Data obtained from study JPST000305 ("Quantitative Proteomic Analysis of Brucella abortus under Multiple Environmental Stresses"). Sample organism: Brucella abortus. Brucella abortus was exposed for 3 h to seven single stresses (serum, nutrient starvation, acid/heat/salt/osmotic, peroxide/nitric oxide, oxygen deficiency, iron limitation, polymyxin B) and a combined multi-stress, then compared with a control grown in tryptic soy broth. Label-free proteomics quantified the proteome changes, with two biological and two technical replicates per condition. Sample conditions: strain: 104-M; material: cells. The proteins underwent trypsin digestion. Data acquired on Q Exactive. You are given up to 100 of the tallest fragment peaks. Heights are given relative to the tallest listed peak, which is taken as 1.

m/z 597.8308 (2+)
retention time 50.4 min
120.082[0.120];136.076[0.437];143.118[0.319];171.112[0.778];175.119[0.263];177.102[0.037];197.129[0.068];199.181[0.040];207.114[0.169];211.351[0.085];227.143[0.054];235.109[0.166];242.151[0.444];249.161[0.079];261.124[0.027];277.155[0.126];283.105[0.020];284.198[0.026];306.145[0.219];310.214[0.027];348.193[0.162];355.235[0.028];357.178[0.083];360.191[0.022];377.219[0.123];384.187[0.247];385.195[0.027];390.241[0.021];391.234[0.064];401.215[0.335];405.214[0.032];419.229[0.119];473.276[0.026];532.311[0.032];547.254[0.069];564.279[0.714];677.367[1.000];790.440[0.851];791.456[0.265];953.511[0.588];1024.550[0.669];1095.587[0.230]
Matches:
1) VAAYLLYPER | 99%
Elemental formula: C57H87N13O15
Calculated mass: 1193.6445 Da
Precursor error: +2.2 ppm
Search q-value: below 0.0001
Protein match: Cyclic beta 1-2 glucan synthetase (BruAb1_0108, Q57FR0)
Protein positions: 1866-1875
Order taken from the database: P8-E9
Annotated peaks:
ion	m/z
imm(Y)	136.076
a2	143.118
b2	171.112
y1	175.119
int. AY-CO	207.114
int. AY	235.109
b3	242.151
int. YL-CO	249.161
int. YP	261.124
int. YL	277.155
int. AAY	306.145
int. AYL	348.193
a4	377.219
y3-NH3	384.187
int. YLL	390.241
y3	401.215
b4	405.214
int. AAYL	419.229
y4-NH3	547.254
y4	564.279
y5	677.367
y6	790.440
y7	953.511
y8	1024.550
y9	1095.587